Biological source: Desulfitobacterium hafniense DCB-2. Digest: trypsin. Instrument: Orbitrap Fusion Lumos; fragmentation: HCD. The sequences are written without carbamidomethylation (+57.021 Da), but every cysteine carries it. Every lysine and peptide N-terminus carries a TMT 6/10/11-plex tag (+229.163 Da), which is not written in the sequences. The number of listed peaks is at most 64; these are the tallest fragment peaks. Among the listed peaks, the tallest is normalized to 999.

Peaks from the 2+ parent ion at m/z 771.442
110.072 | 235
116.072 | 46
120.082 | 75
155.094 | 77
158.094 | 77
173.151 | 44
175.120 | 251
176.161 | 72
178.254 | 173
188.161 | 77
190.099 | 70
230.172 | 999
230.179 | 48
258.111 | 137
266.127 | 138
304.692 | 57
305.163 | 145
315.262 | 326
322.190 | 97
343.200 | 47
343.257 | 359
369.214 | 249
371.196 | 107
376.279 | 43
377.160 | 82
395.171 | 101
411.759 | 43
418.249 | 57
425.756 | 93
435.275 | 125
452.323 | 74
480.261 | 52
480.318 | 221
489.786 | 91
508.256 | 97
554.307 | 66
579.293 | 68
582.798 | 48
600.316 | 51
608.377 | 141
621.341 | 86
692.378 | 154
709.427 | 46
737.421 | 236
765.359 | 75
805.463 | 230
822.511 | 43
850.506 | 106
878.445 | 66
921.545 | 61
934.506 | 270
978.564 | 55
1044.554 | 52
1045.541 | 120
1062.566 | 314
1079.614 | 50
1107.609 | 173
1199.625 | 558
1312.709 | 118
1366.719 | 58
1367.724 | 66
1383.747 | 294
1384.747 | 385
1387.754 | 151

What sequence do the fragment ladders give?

For precursor m/z 771.442 and charge 2+: neutral mass 1540.869 Da.

Take water plus a proton (19.018) as the start and read the y series from the C-terminus:
y1 175.120: +156.102 = R
y2 322.190: +147.070 = F
y3 435.275: +113.085 = L/I
y ion 621.341: +186.066 = a gap consistent with W, or A + D, or E + G
y ion 692.378: +71.037 = A
y ion 805.463: +113.085 = L/I
y ion 934.506: +129.043 = E
y ion 1062.566: +128.060 = Q
y ion 1199.625: +137.059 = H
From the last y ion up to MH+: 342.25 = L/I with the terminal +229.16

b ions: N-terminus first, starting mass one proton (1.007):
b1 343.257: +342.250 = L/I with the terminal +229.16
b2 480.318: +137.061 = H
b3 608.377: +128.059 = Q
b4 737.421: +129.044 = E
b5 850.506: +113.085 = L/I
b6 921.545: +71.039 = A
b7 978.564: +57.019 = G
b8 1107.609: +129.045 = E
Whole peptide (MH+, less water) minus the last b ion: 416.26 = a stretch of undetermined residues

Match = IHQEIAGEIFR, mass (calc.) = 1540.856 Da. The steps do not tell L from I, so the letters chosen there are not shown by the ladders.

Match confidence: 99%
Peak labels:
230.172 intact tag
1199.625 y10
343.257 b1
315.262 a1
1062.566 y9
934.506 y8
175.120 y1
737.421 b4
110.072 immonium H
805.463 y7
480.318 b2
1107.609 b8
692.378 y6
305.163 y2-NH3
608.377 b3
266.127 internal HQ
258.111 internal QE
435.275 y3
1045.541 y9-NH3
371.196 internal QEI
850.506 b5
395.171 internal HQE
508.256 internal HQEI
322.190 y2
425.756 b5(2+)
489.786 b7(2+)
621.341 y5
377.160 internal HQE-H2O
158.094 y1-NH3
120.082 immonium F
452.323 a2
554.307 b8(2+)
921.545 b6
418.249 y3-NH3
978.564 b7
1044.554 y9-H2O
600.316 y10(2+)
1079.614 a8
709.427 a4
822.511 a5